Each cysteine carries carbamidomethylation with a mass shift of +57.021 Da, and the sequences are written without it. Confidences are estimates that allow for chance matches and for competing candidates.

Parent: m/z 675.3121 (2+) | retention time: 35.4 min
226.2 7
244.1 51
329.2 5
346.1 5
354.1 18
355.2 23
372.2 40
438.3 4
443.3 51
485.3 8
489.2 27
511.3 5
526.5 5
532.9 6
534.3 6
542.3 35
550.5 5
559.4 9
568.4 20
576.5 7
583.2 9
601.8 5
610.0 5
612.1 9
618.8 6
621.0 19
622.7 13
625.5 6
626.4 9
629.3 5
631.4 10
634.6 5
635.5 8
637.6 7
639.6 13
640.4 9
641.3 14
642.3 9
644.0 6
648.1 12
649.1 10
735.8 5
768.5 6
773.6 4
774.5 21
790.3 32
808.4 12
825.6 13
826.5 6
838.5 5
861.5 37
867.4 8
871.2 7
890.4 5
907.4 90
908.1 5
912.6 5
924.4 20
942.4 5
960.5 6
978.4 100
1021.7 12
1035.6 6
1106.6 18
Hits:
* [Formyl]-SVNCSTMVAQPK (0.85)
* other (0.15)
Modifications: formylation on the N-terminus | Mass error: -1.4 ppm | Protein: Septin (Septin7, A2VCW8) | Position in protein: 14-25 | Neutral mass: 1348.610 Da | Residues whose order the peaks leave open: S1-V2, T6-M7, P11-K12
Assignments:
| m/z | ion |
|---|---|
| 244.1 | y2 |
| 372.2 | y3 |
| 443.3 | y4 |
| 542.3 | y5 |
| 774.5 | y7 |
| 861.5 | y8 |
| 1021.7 | y9 |
| 511.3 | y9^2 |
| 568.4 | y10^2 |
| 329.2 | b3 |
| 489.2 | b4 |
| 808.4 | b7 |
| 907.4 | b8 |
| 978.4 | b9 |
| 1106.6 | b10 |
| 226.2 | y2-H2O |
| 355.2 | y3-NH3 |
| 790.3 | b7-H2O |
| 890.4 | b8-NH3 |
| 960.5 | b9-H2O |
| 559.4 | y10-H2O^2 or b5-NH3 |

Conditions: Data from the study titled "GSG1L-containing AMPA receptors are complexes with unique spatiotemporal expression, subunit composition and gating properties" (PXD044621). In terms of species, the sample is from Rattus norvegicus. The study characterises AMPA receptor complexes containing the auxiliary subunit GSG1L in rat brain. GSG1L-containing complexes were affinity purified from solubilized brain membranes of wild-type rats with three anti-GSG1L antibodies, with GSG1L knockout brain as negative control, and co-purified proteins were quantified by LC-MS/MS. Conditions of this sample: material: brain membranes; extract: affinity purified protein complexes, in-gel tryptic digest. Proteins were subjected to digestion with trypsin. These spectra were measured on LTQ Orbitrap Elite. The fragment scans are low resolution (about ±0.5 m/z).